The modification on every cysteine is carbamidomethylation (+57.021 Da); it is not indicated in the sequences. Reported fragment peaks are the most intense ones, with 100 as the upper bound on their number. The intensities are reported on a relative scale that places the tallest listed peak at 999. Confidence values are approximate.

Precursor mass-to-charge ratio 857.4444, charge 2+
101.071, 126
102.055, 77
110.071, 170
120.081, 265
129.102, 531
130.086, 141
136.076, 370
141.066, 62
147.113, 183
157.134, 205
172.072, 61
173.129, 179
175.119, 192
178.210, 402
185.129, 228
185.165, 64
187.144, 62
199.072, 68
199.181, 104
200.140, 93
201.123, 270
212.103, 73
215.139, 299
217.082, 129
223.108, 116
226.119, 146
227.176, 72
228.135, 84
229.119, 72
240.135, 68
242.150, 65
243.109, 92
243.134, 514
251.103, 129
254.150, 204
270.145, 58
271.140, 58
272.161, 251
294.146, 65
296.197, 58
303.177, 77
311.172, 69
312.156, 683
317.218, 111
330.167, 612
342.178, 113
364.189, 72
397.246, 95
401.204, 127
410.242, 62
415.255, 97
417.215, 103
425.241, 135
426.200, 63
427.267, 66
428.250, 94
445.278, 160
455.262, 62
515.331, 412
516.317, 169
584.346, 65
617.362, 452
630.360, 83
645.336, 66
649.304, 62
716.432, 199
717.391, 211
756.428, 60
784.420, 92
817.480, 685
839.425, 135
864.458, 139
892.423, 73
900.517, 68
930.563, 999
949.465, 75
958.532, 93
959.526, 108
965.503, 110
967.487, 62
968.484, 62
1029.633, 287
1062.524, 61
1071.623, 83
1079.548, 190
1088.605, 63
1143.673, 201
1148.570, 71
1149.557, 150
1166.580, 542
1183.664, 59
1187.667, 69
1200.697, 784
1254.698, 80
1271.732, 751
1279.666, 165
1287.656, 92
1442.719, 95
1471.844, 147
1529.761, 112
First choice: AISYLSNTFSN(deam)NLLR
Match probability: 0.75
Close rivals: AISYLSNTFSNN(deam)LLR (prob. 0.20)
The fragments leave the site open.
Fragment ions (first sequence):
175.119 y(1)
515.331 y(4)
630.360 y(5)
717.391 y(6)
864.458 y(7)
965.503 y(8)
1079.548 y(9)
1166.580 y(10)
1279.666 y(11)
1442.719 y(12)
1529.761 y(13)
185.129 b(2)
272.161 b(3)
1062.524 y(9)-17
1148.570 y(10)-18
1149.557 y(10)-17
254.150 b(3)-18
417.215 b(4)-18
157.134 a(2)
364.189 internal-ISY
120.081 immonium F
136.076 immonium Y

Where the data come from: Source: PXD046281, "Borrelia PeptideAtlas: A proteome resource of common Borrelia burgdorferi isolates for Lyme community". The sample under study is from Borreliella burgdorferi. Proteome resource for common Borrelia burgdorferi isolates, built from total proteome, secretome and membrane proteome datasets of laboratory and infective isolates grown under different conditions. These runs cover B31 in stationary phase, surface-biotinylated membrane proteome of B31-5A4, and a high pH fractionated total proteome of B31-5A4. Sample conditions: run type: fraction series; strain: B31-5A4; extract: total proteome, high pH reversed-phase fractionation; fraction: fraction 9.